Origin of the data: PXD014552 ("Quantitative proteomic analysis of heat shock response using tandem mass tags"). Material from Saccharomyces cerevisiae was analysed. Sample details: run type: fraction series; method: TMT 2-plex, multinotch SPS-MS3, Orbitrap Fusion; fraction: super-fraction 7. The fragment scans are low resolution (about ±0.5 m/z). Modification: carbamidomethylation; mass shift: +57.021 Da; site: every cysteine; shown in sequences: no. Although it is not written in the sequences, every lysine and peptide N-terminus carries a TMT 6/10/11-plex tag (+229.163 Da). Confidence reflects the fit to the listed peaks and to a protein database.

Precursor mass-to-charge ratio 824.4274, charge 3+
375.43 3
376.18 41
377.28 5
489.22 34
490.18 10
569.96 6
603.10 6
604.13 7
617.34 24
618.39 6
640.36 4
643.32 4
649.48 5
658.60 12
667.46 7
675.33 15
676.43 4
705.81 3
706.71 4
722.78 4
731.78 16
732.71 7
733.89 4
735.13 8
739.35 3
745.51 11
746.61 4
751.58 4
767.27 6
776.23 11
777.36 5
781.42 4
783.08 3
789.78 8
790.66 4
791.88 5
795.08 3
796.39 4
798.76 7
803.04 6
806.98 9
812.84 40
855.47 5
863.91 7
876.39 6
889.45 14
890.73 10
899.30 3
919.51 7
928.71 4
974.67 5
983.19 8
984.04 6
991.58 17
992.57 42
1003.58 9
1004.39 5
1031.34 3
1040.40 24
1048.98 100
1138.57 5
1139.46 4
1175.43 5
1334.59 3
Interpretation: VCSVTLNGDGTFDMQQLK (99%)
Modified residues: only the fixed ones; Bonds covered: 11 of 17; Protein match: Putative glucokinase-2 (EMI2, Q04409); Protein positions: 93-110; Neutral mass: 2470.260 Da; Stretches of unproven order: V1-V4, G8-D9, G10-T11, Q16-L17
Fragment ions: 1048.98 [b17++] | 376.18 [y1+] | 489.22 [y2+ or b2+] | 617.34 [y3+] | 991.58 [y6+] | 731.78 [b12-H2O++] | 675.33 [b4+] | 889.45 [b6+] | 658.60 [b11-H2O++] | 776.23 [b5+] | 745.51 [y4+] | 890.73 [y14-NH3++] | 1003.58 [b7+] | 667.46 [b11++] | 863.91 [b14++] | 618.39 [y3+ M+1] | 876.39 [y5+] | 1138.57 [y7+] | 377.28 [y1+ M+1] | 777.36 [b5+ M+1] | 1004.39 [b7+ M+1] | 791.88 [y12++] | 1175.43 [b9+] | 1139.46 [y7+ M+1] | 746.61 [y4+ M+1] | 676.43 [b4+ M+1]